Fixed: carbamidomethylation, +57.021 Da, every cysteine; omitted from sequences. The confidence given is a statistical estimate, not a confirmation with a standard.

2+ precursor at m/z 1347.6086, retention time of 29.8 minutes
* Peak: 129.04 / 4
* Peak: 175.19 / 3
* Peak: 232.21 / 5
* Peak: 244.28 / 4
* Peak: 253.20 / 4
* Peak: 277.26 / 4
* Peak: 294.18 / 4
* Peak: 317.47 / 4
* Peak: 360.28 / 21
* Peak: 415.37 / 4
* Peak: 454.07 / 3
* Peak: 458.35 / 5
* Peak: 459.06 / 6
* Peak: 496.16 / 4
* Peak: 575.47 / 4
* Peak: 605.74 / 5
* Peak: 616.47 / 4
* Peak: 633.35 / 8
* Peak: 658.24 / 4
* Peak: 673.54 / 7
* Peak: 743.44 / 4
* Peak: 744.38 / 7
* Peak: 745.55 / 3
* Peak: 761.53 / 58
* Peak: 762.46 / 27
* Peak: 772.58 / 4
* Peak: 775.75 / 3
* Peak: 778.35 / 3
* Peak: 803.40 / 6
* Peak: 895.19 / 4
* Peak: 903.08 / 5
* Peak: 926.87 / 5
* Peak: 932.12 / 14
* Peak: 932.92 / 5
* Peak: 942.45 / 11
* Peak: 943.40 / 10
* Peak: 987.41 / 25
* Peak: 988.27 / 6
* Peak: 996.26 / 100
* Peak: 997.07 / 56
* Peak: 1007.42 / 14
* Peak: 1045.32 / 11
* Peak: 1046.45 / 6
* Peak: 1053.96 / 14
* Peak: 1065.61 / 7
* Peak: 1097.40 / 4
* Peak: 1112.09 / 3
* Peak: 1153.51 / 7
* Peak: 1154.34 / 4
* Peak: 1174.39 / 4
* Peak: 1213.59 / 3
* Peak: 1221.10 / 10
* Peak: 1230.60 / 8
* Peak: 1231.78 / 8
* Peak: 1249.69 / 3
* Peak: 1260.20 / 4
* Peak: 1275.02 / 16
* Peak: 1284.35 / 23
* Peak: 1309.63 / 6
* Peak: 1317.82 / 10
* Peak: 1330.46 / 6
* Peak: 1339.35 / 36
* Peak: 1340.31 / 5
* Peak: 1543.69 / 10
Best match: AGGSGGSDDHRYSNLIGSSDGATGDRGK, 90%
PTMs: none
Molecular formula: C106H168N38O45
Calculated mass: 2693.2026 Da
Precursor mass error: +0.0 ppm
Intensity explained: 38%
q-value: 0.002
Source protein: Pectate lyase (SAMN02927916_1365, A0ABY0LHB7)
Residues: 217-244
Residues the ladder does not order: A1-D8, H10-D20, G21-A22, T23-D25, R26-K28
Matched peaks:
* 360.28 = y3
* 458.35 = y4-NH3
* 616.47 = y6-NH3
* 633.35 = y6
* 743.44 = y8-H2O
* 744.38 = y8-NH3
* 745.55 = y8-NH3 13C
* 761.53 = y8
* 762.46 = y8 13C
* 996.26 = y19 2+
* 1053.96 = y20 2+
* 1230.60 = b13-NH3

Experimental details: The sample comes from Flavobacterium sp. 316. Recorded for this sample: strain: DSM2064 (UW101); treatment: phosphate replete; dose: 1.4 mM KH2PO4; medium: Minimal A medium with glucose. The proteins had been digested by trypsin. Recorded on Orbitrap Fusion ETD. MS2 resolution: low (0.5 m/z tolerance).